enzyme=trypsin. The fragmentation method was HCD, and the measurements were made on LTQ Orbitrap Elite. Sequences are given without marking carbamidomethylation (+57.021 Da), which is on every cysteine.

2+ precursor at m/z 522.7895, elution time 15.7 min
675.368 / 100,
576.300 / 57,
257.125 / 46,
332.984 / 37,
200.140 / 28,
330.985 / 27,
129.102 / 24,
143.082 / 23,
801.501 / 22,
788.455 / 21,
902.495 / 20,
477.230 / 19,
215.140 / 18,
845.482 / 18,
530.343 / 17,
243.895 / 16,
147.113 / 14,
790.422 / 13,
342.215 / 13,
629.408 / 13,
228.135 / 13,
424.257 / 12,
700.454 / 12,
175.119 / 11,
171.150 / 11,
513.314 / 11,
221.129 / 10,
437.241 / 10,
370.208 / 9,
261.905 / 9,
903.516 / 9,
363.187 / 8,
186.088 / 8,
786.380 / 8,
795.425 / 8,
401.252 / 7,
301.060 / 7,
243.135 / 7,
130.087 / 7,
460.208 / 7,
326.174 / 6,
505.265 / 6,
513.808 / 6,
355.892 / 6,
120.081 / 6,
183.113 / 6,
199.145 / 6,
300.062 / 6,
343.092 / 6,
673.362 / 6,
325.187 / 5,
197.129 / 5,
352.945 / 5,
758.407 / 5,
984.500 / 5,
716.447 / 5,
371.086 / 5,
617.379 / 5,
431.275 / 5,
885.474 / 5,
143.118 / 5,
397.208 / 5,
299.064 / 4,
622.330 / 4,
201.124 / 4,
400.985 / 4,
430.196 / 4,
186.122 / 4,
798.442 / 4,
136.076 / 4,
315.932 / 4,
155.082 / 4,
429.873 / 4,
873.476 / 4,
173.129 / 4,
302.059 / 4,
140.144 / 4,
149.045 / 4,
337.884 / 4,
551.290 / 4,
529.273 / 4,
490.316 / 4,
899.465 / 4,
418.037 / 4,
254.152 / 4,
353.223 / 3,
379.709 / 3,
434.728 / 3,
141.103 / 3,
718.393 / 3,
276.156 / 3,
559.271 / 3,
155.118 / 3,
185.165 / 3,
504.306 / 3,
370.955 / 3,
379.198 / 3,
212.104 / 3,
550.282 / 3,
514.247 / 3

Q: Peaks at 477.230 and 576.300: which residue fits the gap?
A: The two peaks differ by 99.070; this matches valine (V), residue mass 99.068.

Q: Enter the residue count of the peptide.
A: 10 residues.

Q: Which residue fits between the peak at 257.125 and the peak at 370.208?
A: Gap 113.083: leucine or isoleucine (L/I), residue mass 113.084.

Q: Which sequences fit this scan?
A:
1. AANIVVNSEK	confident

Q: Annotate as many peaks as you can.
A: 675.368 (y(6)); 576.300 (y(5)); 257.125 (b(3)); 129.102 (y(1)-H2O); 143.082 (b(2)); 788.455 (y(7)); 902.495 (y(8)); 477.230 (y(4)); 147.113 (y(1)); 342.215 (a(4)); 370.208 (b(4)); 363.187 (y(3)); 130.087 (y(1)-NH3); 460.208 (y(4)-NH3); 885.474 (y(8)-NH3); 430.196 (int. VNSE); 276.156 (y(2)); 559.271 (y(5)-NH3)

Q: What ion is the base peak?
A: m/z 675.368 is labelled y(6), which refers to the last 6 residues (VVNSEK), charge 1+.

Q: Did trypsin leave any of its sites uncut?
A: No.

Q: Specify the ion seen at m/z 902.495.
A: The ion y(8) gives the peak at m/z 902.495; it corresponds to the last 8 residues (NIVVNSEK), charge 1+.